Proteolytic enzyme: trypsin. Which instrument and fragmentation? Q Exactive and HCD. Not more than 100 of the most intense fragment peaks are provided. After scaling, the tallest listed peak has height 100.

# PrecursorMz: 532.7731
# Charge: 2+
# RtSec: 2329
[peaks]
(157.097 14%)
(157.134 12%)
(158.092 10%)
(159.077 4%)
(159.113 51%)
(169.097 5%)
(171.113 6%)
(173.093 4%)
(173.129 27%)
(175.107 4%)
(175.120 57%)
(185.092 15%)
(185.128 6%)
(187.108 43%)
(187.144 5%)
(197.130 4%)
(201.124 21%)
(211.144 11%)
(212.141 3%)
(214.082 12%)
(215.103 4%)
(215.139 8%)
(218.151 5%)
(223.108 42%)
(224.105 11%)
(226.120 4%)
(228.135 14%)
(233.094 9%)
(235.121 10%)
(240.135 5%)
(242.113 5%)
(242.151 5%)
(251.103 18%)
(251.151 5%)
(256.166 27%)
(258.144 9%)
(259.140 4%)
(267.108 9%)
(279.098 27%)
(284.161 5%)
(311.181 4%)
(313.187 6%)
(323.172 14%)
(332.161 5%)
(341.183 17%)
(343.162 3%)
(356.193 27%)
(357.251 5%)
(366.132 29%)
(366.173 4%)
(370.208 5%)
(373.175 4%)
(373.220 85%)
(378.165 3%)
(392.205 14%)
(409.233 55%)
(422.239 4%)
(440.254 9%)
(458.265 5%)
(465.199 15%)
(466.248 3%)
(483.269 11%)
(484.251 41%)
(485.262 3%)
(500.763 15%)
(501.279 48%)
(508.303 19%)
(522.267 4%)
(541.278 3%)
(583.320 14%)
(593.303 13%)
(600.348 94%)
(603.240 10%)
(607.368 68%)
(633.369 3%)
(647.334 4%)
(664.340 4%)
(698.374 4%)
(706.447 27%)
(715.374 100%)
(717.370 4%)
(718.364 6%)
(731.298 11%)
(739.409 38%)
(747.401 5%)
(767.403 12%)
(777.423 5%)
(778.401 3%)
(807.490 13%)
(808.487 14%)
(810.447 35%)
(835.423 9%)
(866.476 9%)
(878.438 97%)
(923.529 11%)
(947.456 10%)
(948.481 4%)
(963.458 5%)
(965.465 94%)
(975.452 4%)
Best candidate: VSYDVQPTR
Confidence: 99%
Alternative assignments: n/a
Formula: C46H73N13O16 | Calculated monoisotopic mass: 1063.5298 Da | Error: +1.7 ppm | Share of listed intensity explained: 56% | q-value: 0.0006 | Precursor neutral mass: 1063.532 Da
Interpreted peaks: y1-NH3 = 158.092; a2 = 159.113; b2-H2O = 169.097; y1 = 175.120; b2 = 187.108; internal-DV = 215.103; internal-SY-CO = 223.108; internal-QP = 226.120; internal-VQ = 228.135; internal-SY-H2O = 233.094; internal-SY = 251.103; y2-NH3 = 259.140; internal-YD = 279.098; b3-H2O = 332.161; internal-DVQ = 343.162; y3-NH3 = 356.193; internal-SYD = 366.132; y3 = 373.220; internal-YDV = 378.165; b4 = 465.199; y4-H2O = 483.269; y4-NH3 = 484.251; y4 = 501.279; y5-NH3 = 583.320; y5 = 600.348; y6 = 715.374; y7 = 878.438; y8-H2O = 947.456; y8 = 965.465